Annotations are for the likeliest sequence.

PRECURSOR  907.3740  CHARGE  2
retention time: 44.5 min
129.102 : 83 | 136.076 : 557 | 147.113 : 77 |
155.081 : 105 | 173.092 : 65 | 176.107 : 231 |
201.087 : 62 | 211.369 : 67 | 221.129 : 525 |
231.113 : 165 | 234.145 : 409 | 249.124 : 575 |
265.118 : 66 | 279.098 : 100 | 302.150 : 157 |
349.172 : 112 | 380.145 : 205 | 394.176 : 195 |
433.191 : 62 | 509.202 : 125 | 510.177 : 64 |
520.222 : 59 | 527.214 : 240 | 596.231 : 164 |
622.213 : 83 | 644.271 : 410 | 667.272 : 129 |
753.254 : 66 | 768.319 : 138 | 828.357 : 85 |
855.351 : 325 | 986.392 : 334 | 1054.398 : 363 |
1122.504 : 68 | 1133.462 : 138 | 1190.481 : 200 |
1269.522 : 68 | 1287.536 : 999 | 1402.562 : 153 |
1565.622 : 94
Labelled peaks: 147.113 y1, 234.145 y2, 349.172 y3, 509.202 y4, 596.231 y5, 667.272 y6, 768.319 y7, 855.351 y8, 986.392 y9, 1133.462 y10, 1190.481 y11, 1287.536 y12, 644.271 y12^2, 1402.562 y13, 1565.622 y14, 249.124 b2, 527.214 b4, 828.357 b7, 129.102 y1-18, 1269.522 y12-18, 231.113 b2-18, 394.176 b3-18, 221.129 a2, 155.081 int(PG), 173.092 int(TA), 265.118 int(TY), 279.098 int(YD), 302.150 int(PGF), 380.145 int(TYD), 433.191 int(PGFM), 520.222 int(PGFMS), 136.076 imm(Y)
Sequence: FTYDPGFMSTASC[Carbamidomethyl]N[Deamidated]SK (prob. 99%)
Mods: carbamidomethylation on C13 and deamidation on N14 | Theoretical neutral mass: 1812.7335 Da | Mass error: -0.0 ppm | Bond coverage: 14 of 15 | Neutral mass: 1812.733 Da | Residues whose order the peaks leave open: F1-T2

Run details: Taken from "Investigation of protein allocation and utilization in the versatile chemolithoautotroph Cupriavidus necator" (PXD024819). The sample under study is from Cupriavidus necator H16. Sample details: strain: H16 (DSM 428); genome: GCA_000009285.2; material: whole cells; setting: chemostat steady state; medium: minimal medium, ammonium limitation (fructose carbon source); dilution rate: 0.20 per hour. The sample was digested using trypsin. Precursors were fragmented using HCD; instrument: Q Exactive HF.